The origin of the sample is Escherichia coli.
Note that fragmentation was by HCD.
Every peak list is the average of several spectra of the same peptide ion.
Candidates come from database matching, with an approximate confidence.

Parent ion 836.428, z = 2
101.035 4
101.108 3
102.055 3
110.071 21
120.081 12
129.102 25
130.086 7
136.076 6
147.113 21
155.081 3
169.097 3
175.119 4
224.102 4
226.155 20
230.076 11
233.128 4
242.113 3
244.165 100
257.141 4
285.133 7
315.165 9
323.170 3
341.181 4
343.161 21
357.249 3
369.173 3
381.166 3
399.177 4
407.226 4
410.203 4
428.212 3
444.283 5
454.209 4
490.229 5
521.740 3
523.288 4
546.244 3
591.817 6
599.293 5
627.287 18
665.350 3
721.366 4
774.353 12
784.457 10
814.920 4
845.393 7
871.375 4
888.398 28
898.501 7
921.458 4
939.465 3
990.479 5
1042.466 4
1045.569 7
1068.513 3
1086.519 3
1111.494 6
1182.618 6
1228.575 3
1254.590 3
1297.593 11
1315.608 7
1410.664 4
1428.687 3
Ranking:
- [Carbamyl]-GEIFHFNPGSVSIPK, probability 0.99
PTMs: carbamylation on the N-terminus | Molecular formula: C77H114N20O22 | Matched intensity: 86% | Bond coverage: 12 of 14 | Protein: Phosphodiesterase YfcE (yfcE, P67095)
Interpreted peaks: [(101.035, "b(1)"), (101.108, "K immonium"), (102.055, "E immonium"), (110.071, "H immonium"), (120.081, "F immonium"), (129.102, "y(1)-H2O"), (130.086, "y(1)-NH3"), (147.113, "y(1)"), (155.081, "internal-PG"), (224.102, "internal-PGS-H2O"), (226.155, "y(2)-H2O"), (230.076, "b(2)"), (242.113, "internal-PGS"), (244.165, "y(2)"), (257.141, "internal-FH-CO"), (285.133, "internal-FH"), (315.165, "a(3)"), (341.181, "internal-PGSV"), (343.161, "b(3)"), (357.249, "y(3)"), (399.177, "internal-HFN"), (428.212, "internal-PGSVS"), (444.283, "y(4)"), (490.229, "b(4)"), (521.740, "b(9)²⁺"), (523.288, "y(10)²⁺"), (546.244, "internal-FHFN"), (591.817, "y(11)²⁺"), (599.293, "a(5)"), (627.287, "b(5)"), (665.350, "y(12)²⁺"), (774.353, "b(6)"), (784.457, "y(8)"), (871.375, "b(7)-NH3"), (888.398, "b(7)"), (898.501, "y(9)"), (1042.466, "b(9)"), (1045.569, "y(10)"), (1111.494, "b(10)-H2O"), (1182.618, "y(11)"), (1228.575, "b(11)"), (1297.593, "b(12)-H2O"), (1315.608, "b(12)"), (1410.664, "b(13)-H2O"), (1428.687, "b(13)")]